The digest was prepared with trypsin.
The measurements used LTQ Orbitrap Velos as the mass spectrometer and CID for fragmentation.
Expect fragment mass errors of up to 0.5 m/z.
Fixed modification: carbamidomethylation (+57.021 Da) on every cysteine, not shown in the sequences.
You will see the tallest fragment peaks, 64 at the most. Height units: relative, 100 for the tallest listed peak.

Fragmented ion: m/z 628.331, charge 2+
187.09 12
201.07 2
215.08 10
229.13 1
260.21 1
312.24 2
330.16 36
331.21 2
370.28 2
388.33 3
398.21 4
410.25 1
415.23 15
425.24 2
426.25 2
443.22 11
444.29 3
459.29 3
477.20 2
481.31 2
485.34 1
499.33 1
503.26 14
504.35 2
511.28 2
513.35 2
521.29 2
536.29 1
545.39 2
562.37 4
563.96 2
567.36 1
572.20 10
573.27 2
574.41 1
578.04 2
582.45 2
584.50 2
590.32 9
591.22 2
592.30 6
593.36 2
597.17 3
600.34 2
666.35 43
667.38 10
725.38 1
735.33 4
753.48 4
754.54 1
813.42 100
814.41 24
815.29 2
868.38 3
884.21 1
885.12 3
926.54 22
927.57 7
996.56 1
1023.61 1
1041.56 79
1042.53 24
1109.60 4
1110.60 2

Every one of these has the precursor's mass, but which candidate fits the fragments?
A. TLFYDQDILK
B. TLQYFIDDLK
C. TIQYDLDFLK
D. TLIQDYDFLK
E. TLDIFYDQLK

TLDIFYDQLK, option E. Series b and y, matched ions: 7 for A, 7 for B, 7 for C, 7 for D and 17 for E.

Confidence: high
What each peak is:
y6: 813.42
y8: 1041.56
y5: 666.35
b3: 330.16
y6 M+1: 814.41
y8 M+1: 1042.53
y7: 926.54
a4: 415.23
y4: 503.26
a2: 187.09
b4: 443.22
b2: 215.08
b5-H2O: 572.20
y5 M+1: 667.38
b5: 590.32
y7 M+1: 927.57
b9: 1109.60
y6-H2O++: 398.21
b6: 753.48
b6-H2O: 735.33
a5: 562.37
y3: 388.33
b4 M+1: 444.29
b7: 868.38
b4-H2O: 425.24
b9 M+1: 1110.60
b5-H2O M+1: 573.27
y4 M+1: 504.35
b5 M+1: 591.22
b6 M+1: 754.54